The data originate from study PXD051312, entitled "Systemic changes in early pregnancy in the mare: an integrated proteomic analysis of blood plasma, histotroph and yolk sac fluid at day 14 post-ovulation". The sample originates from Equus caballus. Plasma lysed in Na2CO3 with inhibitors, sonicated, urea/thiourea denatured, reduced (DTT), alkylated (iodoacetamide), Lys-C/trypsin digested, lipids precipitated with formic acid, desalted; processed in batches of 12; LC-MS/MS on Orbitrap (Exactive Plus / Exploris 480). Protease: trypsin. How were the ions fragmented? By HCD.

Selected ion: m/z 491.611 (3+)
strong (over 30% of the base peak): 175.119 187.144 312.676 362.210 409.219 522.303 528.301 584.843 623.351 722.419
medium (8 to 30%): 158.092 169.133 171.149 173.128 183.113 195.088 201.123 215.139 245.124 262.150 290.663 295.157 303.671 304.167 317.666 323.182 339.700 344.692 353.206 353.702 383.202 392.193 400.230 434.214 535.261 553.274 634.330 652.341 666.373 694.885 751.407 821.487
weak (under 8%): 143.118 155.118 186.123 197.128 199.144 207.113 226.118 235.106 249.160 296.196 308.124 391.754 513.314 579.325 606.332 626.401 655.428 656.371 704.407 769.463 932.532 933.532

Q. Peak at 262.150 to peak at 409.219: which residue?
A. The step is 147.069; phenylalanine (F) has residue mass 147.068 and matches it.

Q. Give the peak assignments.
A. y1 at 175.119 | y2 at 262.150 | y3 at 409.219 | y4 at 522.303 | y5 at 623.351 | y6 at 722.419 | y7 at 821.487 | b2 at 195.088 | b3 at 323.182 | b5 at 553.274 | b6 at 652.341 | b7 at 751.407 | y1-NH3 at 158.092 | y2-NH3 at 245.124 | y3-NH3 at 392.193 | y6-H2O at 704.407 | b4-H2O at 434.214 | b5-H2O at 535.261 | b6-H2O at 634.330 | b6-H2O++ at 317.666 | int. VV-CO at 171.149 | int. TV-CO at 173.128 | int. TV-H2O at 183.113 | int. GK at 186.123 | int. TL-CO at 187.144 | int. TL-H2O at 197.128 | int. VV at 199.144 | int. TV at 201.123 | int. FS-CO at 207.113 | int. TL at 215.139 | int. FS at 235.106

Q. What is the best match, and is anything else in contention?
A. HGKETVVVTLFSR, probability 99%
Further peaks fit a co-eluting peptide: SGYLGSERLIPQR, charge 3, m/z 492.60; its peaks: b3 at 308.124 | y3 at 400.230 | y4 at 513.314 | y5 at 626.401